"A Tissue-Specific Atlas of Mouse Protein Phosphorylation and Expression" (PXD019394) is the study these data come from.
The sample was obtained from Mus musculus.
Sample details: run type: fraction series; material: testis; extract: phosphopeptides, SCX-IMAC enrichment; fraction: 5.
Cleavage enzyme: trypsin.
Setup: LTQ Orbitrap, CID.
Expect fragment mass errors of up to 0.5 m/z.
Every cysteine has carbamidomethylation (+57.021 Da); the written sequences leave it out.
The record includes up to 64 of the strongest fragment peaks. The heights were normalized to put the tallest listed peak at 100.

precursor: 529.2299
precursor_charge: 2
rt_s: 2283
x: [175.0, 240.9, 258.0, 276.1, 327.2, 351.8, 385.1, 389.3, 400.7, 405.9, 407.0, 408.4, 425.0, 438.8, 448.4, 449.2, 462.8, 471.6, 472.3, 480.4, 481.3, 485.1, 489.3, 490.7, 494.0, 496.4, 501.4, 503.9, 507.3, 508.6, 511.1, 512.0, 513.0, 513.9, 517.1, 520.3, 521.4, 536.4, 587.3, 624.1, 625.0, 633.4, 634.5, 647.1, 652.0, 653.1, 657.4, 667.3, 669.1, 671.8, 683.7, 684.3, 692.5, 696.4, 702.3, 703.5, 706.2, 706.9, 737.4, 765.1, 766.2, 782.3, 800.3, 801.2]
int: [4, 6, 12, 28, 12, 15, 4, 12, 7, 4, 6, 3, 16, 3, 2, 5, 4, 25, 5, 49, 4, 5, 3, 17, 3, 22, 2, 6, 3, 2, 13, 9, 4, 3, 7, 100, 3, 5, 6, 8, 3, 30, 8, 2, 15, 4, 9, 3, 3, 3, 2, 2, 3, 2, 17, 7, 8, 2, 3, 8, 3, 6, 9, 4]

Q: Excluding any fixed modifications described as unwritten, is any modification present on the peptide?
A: Yes. To be listed: phosphorylation on S3.

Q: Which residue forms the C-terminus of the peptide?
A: Arginine, written R.

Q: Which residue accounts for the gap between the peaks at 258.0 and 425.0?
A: Subtraction gives 167.0, which matches the residue mass of serine (S) with phosphorylation (167.0).

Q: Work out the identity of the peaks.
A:
m/z 175.0: y1
m/z 258.0: b2
m/z 276.1: y2
m/z 351.8: y6-98^2
m/z 389.3: y3
m/z 407.0: b3-18
m/z 425.0: b3
m/z 480.4: precursor-98^2
m/z 520.3: precursor-18^2
m/z 633.4: y5
m/z 634.5: y5 isotope
m/z 669.1: b5
m/z 684.3: b6-98
m/z 702.3: y6-98
m/z 703.5: y6-98 isotope
m/z 800.3: y6
m/z 801.2: y6 isotope

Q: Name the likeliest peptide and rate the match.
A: CPS[Phospho]PFLTR, secure, 99%